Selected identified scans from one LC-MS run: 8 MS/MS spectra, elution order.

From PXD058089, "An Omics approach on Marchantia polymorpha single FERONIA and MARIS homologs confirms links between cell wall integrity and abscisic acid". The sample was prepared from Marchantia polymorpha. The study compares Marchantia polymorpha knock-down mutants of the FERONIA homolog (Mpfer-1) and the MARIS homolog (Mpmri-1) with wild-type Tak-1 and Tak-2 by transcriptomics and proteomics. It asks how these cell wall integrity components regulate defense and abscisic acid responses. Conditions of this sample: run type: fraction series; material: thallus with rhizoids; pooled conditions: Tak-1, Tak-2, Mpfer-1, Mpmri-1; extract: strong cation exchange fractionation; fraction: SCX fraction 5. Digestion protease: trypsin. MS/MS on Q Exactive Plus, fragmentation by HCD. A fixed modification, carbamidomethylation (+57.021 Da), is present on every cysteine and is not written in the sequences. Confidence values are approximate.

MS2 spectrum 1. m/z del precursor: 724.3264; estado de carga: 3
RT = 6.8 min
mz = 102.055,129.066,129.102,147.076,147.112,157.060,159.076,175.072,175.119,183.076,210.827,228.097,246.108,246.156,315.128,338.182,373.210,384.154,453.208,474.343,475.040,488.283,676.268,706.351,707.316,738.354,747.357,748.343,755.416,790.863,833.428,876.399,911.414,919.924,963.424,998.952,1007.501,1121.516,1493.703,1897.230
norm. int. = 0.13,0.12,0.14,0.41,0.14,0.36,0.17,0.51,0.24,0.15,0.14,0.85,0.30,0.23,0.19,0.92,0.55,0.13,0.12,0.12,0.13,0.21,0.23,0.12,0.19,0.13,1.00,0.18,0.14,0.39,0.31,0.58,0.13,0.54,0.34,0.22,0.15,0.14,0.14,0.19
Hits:
1) SSASSGNSPSSTNSSSSTGKPEK (highly likely, 90%)
Mass error: -2.2 ppm
Backbone bonds with an ion: 10 of 22
Order not shown by the fragments: G6-N7, P9-N13, S16-K20, P21-E22
Peaks accounted for:
mz,ion
102.055,E immonium
129.102,y1-H2O
147.076,a2
147.112,y1
157.060,b2-H2O
159.076,int(SA)
175.072,b2
228.097,b3-H2O
246.108,b3
315.128,b4-H2O
373.210,y3
738.354,y15-H2O^2
747.357,y15^2
790.863,y16^2
833.428,y8
876.399,y18^2
911.414,y19-NH3^2
919.924,y19^2
963.424,y20^2
998.952,y21^2
1007.501,y10
1493.703,y15

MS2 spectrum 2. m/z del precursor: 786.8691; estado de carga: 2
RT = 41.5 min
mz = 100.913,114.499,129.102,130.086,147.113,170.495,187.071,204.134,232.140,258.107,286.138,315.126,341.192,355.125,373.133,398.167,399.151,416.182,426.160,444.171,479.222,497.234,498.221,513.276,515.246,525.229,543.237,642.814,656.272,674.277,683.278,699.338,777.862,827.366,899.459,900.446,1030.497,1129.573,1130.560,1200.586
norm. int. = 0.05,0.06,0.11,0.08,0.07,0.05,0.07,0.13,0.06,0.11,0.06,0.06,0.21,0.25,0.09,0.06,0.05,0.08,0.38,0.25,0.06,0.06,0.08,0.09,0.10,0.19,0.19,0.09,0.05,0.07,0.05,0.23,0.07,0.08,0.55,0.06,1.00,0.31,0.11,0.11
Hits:
1) EGADAVMLSGETAHGK (almost certain, 99%)
Mass error: -0.8 ppm
Backbone bonds with an ion: 11 of 15
Order not shown by the fragments: E1-G2, L8-S9, G10-E11, T12-A13
Peaks accounted for:
mz,ion
129.102,y1-H2O
130.086,y1-NH3
147.113,y1
187.071,b2
204.134,y2
258.107,b3
286.138,int(DAV)
315.126,int(GADA)
341.192,y3
355.125,b4-H2O
373.133,b4
426.160,b5-H2O
444.171,b5
513.276,y5
515.246,a6
525.229,b6-H2O
543.237,b6
656.272,b7-H2O
674.277,b7
699.338,y7
777.862,precursor-H2O^2
899.459,y9
1030.497,y10
1129.573,y11
1200.586,y12

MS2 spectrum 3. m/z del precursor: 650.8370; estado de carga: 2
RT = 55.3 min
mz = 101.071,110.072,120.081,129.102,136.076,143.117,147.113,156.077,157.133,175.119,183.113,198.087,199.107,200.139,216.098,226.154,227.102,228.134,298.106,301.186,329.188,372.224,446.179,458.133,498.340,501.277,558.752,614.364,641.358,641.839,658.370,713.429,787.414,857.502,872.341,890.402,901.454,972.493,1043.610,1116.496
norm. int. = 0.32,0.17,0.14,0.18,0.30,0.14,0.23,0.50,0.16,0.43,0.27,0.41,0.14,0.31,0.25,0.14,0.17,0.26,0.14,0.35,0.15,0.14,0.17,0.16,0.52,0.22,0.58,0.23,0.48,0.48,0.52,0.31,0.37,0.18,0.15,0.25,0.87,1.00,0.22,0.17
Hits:
1) QGCEIVIATPGR (highly likely, 90%)
Mass error: -0.8 ppm
Backbone bonds with an ion: 5 of 11
Order not shown by the fragments: Q1-I5, A8-T9, P10-G11
Peaks accounted for:
mz,ion
101.071,a1
175.119,y1
329.188,y3
458.133,b4-NH3
501.277,y5
614.364,y6
641.839,precursor-H2O^2
713.429,y7
972.493,b9

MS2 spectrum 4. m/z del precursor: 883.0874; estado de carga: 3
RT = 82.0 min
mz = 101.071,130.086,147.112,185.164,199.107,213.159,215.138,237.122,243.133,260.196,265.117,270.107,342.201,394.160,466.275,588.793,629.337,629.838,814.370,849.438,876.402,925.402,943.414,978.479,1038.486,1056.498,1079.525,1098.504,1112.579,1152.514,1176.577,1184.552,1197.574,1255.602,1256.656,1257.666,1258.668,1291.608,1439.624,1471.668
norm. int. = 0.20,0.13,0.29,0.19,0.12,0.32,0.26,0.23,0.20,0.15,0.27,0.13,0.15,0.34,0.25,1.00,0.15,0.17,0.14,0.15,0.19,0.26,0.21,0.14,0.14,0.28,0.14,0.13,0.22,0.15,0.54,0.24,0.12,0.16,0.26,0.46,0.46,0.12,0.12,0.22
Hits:
1) ELDGVHYELQATDPTEM[+15.9949]DLDVIK (almost certain, 99%)
Mass error: +1.2 ppm
Backbone bonds with an ion: 13 of 22
Order not shown by the fragments: E1-L2, D3-Y7, M17-V21
Peaks accounted for:
mz,ion
101.071,Q immonium
130.086,y1-NH3
147.112,y1
185.164,int(VI-CO)
199.107,int(PT)
213.159,int(VI)
215.138,a2
243.133,b2
260.196,y2
588.793,y10^2
814.370,b7
849.438,y7
925.402,b8-H2O
943.414,b8
978.479,y8
1038.486,b9-H2O
1056.498,b9
1079.525,y9
1112.579,y10-CH4SO
1176.577,y10
1184.552,b10
1255.602,b11
1291.608,y11
1471.668,b13

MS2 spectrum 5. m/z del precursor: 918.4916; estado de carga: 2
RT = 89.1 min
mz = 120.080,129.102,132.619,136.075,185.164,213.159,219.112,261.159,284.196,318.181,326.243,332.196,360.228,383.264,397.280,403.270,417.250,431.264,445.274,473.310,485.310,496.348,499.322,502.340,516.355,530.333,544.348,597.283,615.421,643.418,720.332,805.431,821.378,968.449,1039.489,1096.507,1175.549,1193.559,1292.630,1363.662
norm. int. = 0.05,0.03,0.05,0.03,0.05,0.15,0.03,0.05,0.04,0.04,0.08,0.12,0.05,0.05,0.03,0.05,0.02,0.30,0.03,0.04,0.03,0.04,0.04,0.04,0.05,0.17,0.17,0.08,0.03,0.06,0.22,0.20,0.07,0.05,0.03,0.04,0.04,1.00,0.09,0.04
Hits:
1) IVLFAVPGAFTPTCSQK (almost certain, 99%)
Mass error: +1.9 ppm
Backbone bonds with an ion: 10 of 16
Order not shown by the fragments: I1-V2, P12-K17
Peaks accounted for:
mz,ion
120.080,F immonium
129.102,y1-H2O
185.164,a2
213.159,b2
219.112,int(FA)
261.159,int(LF)
318.181,int(FAV)
326.243,b3
332.196,int(LFA)
360.228,int(VLF)
431.264,int(VLFA)
473.310,b4
516.355,a5
544.348,b5
597.283,y11^2
615.421,a6
643.418,b6
720.332,y6
821.378,y7
968.449,y8
1039.489,y9
1096.507,y10
1175.549,y11-H2O
1193.559,y11
1292.630,y12
1363.662,y13

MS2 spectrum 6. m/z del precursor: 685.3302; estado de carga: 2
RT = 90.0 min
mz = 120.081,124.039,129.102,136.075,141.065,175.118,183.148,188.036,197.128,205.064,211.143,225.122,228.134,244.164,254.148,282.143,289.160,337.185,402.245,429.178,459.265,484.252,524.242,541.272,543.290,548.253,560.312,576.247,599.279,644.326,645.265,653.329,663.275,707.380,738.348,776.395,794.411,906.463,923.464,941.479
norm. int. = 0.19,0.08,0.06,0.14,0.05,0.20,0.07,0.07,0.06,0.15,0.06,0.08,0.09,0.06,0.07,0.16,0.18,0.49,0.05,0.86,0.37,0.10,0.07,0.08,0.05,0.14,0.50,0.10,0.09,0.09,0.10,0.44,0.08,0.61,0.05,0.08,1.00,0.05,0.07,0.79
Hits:
1) [-17.0265]-QIGM[+15.9949]FSFTGLNR (almost certain, 99%)
Mass error: -2.8 ppm
Backbone bonds with an ion: 10 of 11
Order not shown by the fragments: Q1-I2
Peaks accounted for:
mz,ion
120.081,F immonium
175.118,y1
197.128,a2
205.064,int(GM[+15.9949])
225.122,b2
228.134,int(LN)
254.148,a3
282.143,b3
289.160,y2
402.245,y3
429.178,b4
459.265,y4
543.290,y5-NH3
548.253,a5
560.312,y5
576.247,b5
599.279,b6-CH4SO
645.265,b6-H2O
653.329,precursor-CH4SO^2
663.275,b6
707.380,y6
776.395,y7-H2O
794.411,y7
923.464,y8-H2O
941.479,y8

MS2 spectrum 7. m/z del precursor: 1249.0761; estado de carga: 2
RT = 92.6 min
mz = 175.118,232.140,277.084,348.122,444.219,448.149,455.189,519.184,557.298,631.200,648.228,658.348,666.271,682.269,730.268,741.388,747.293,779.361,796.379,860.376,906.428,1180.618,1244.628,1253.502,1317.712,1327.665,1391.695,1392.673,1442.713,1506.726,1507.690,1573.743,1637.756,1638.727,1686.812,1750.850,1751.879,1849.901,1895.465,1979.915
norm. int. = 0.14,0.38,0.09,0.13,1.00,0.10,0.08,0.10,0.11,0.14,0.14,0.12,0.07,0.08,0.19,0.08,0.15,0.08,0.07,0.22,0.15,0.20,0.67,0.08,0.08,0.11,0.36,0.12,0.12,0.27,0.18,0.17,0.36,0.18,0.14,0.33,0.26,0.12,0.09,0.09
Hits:
1) GNEM[+15.9949]AEVLMDFPQLTM[+15.9949]TLPDGR (almost certain, 99%)
Mass error: +1.7 ppm
Backbone bonds with an ion: 14 of 21
Order not shown by the fragments: G1-M4, P12-L14, T15-M16, P19-D20
Peaks accounted for:
mz,ion
175.118,y1
232.140,y2
277.084,int(EM[+15.9949])
348.122,int(EM[+15.9949]A)
444.219,y4
448.149,b4
455.189,b5-CH4SO
519.184,b5
557.298,y5
631.200,b6-NH3
648.228,b6
658.348,y6
730.268,b7-NH3
741.388,y7-CH4SO
747.293,b7
796.379,b8-CH4SO
860.376,b8
906.428,y8
1244.628,y11
1253.502,b11
1391.695,y12
1442.713,y13-CH4SO
1506.726,y13
1637.756,y14
1750.850,y15
1849.901,y16

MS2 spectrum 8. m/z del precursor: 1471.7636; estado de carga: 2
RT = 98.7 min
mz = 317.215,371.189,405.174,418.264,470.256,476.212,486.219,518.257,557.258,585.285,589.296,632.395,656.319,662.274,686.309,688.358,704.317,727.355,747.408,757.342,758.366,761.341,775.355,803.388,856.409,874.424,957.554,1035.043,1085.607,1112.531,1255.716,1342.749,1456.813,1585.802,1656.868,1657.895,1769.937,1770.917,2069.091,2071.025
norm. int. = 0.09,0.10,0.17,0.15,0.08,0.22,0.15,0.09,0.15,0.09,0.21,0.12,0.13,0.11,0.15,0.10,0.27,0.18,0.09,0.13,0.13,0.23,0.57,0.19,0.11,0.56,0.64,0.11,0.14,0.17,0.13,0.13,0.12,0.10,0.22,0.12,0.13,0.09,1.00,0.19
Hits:
1) AFADALDAVPMALAENSGLQPIDTLTAVK (almost certain, 99%)
Mass error: +0.7 ppm
Backbone bonds with an ion: 15 of 28
Order not shown by the fragments: A1-D4, P10-A12, A14-N16, G18-L19, P21-D23, T24-L25, A27-K29
Peaks accounted for:
mz,ion
317.215,y3
371.189,int(ADAL)
405.174,b4
418.264,y4
476.212,b5
589.296,b6
632.395,y6
686.309,b7-H2O
704.317,b7
757.342,b8-H2O
775.355,b8
856.409,b9-H2O
874.424,b9
957.554,y9
1035.043,y20^2
1085.607,y10
1255.716,y12
1342.749,y13
1656.868,y16
1769.937,y17
2069.091,y20